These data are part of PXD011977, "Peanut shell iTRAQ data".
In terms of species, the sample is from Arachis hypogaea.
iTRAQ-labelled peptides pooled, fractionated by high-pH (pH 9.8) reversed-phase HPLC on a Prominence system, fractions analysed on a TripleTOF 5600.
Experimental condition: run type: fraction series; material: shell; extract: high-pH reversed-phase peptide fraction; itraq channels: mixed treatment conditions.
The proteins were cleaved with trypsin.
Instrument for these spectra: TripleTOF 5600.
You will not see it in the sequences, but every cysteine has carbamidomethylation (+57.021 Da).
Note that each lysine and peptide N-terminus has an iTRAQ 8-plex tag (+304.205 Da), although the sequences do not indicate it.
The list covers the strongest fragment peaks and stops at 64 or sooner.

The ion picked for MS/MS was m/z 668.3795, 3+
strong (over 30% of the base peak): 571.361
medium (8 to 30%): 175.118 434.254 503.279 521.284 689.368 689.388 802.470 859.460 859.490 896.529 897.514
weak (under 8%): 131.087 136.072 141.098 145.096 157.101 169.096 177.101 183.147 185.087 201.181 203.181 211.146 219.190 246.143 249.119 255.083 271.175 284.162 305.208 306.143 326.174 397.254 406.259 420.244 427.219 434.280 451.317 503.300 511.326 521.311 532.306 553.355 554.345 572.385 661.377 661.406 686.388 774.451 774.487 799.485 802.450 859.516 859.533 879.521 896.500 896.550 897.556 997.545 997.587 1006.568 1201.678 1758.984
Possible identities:
1. ESPALGFTPLDPSVLR (very high, 99%)
Error: +6.2 ppm
Share of listed intensity explained: 59%
Bonds covered: 11 of 15
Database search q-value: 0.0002
Neutral mass: 2002.117 Da
Order taken from the database: P3-A4, P12-L15
Explained peaks:
- 175.118: y(1) +R
- 571.361: y(5)
- 686.388: y(6) +D
- 799.485: y(7) +L
- 896.529: y(8) +P
- 997.587: y(9) +T
- 1201.678: y(11) +GF
- 434.254: b(1) +E
- 521.284: b(2) +S
- 689.368: b(4) +PA
- 802.470: b(5) +L
- 859.490: b(6) +G
- 1006.568: b(7) +F
- 271.175: y(2)-NH3
- 553.355: y(5)-H2O
- 554.345: y(5)-NH3
- 503.279: b(2)-H2O
- 406.259: a(1)
- 211.146: internal PL
- 284.162: internal PSV
- 326.174: internal PLD